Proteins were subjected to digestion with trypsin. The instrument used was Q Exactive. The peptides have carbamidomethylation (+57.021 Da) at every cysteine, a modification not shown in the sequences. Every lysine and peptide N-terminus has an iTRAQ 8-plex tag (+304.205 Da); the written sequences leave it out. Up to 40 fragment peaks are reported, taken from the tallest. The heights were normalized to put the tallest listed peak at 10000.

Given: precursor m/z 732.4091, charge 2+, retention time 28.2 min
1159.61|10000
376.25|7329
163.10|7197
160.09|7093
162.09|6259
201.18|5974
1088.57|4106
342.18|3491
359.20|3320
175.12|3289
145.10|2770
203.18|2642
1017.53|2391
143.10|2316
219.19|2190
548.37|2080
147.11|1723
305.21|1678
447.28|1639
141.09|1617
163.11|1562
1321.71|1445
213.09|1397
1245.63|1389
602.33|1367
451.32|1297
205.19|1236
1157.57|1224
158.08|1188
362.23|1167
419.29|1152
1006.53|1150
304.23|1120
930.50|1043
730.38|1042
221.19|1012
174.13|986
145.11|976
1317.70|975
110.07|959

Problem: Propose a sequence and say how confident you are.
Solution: AASSLQSGVPSR
Conf.: 99%
Next best: -

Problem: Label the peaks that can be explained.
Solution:
175.12	y1
342.18	y3-NH3
359.20	y3
376.25	b1
419.29	a2
447.28	b2
602.33	y6
730.38	y7
930.50	y9
1006.53	b8
1017.53	y10
1088.57	y11

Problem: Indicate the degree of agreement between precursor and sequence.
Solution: Computed m/z 732.4096, giving -0.7 ppm error.

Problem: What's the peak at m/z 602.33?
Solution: The ion y6 gives the peak at m/z 602.33; it corresponds to the last 6 residues (SGVPSR), charge 1+.